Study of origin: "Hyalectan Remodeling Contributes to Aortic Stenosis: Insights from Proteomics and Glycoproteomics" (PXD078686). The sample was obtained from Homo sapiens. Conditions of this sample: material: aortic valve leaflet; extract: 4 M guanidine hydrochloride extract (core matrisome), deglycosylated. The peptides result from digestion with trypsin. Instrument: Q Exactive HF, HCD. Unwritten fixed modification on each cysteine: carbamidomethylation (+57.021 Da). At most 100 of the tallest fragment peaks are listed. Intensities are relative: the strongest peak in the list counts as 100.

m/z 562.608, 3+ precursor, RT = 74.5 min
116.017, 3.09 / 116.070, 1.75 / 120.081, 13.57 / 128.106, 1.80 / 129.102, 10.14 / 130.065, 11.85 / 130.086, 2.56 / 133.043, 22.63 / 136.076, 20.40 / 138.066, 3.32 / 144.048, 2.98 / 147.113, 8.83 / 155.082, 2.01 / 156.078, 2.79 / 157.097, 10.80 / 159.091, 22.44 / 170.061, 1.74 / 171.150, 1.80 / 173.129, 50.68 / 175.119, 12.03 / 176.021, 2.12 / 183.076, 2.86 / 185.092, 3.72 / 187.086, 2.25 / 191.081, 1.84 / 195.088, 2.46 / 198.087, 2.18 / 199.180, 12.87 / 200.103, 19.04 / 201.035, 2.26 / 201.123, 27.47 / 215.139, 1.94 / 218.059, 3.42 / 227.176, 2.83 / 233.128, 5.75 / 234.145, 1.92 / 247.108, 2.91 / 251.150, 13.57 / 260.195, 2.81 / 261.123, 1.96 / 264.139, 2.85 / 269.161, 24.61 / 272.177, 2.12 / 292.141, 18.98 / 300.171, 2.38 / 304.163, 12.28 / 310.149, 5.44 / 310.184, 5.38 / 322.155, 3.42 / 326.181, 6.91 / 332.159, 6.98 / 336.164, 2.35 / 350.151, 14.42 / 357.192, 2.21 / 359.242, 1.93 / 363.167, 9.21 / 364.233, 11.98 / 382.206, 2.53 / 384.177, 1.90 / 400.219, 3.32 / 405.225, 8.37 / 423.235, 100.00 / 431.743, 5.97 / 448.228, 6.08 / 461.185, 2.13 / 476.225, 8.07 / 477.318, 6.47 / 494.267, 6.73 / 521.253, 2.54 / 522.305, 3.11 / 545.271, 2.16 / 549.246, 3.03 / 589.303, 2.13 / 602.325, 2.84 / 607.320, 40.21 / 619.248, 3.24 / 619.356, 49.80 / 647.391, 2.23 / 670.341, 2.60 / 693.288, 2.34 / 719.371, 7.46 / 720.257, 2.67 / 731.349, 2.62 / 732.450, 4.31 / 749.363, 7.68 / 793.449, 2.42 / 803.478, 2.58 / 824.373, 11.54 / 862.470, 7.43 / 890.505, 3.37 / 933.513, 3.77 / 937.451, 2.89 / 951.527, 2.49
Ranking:
- SIAQYWLGCP(+15.99)APGHL, 90%
Formula: C77H112N20O21S; Calculated mass: 1684.8032 Da; Intensity explained: 63%; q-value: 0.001; Organism: Homo sapiens
What each peak is: immonium C(cam) = 133.043, immonium Y = 136.076, PG internal = 155.082, P(+15.99)A-CO internal = 157.097, immonium W = 159.091, a_2 = 173.129, P(+15.99)A internal = 185.092, GH internal = 195.088, AQ internal = 200.103, b_2 = 201.123, GC internal = 218.059, y_2-H2O = 251.150, y_2 = 269.161, WL-CO internal = 272.177, PGH internal = 292.141, WL internal = 300.171, y_6++ = 304.163, YW-CO internal = 322.155, y_3 = 326.181, YW internal = 350.151, WLG internal = 357.192, AQY internal = 363.167, b_4-H2O = 382.206, y_7++ = 384.177, b_4 = 400.219, y_4-H2O = 405.225, y_4 = 423.235, P(+15.99)APGH internal = 476.225, y_5 = 494.267, b_5-H2O = 545.271, AQYW internal = 549.246, y_6 = 607.320, b_6-H2O = 731.349, b_6 = 749.363, y_8 = 824.373, y_9 = 937.451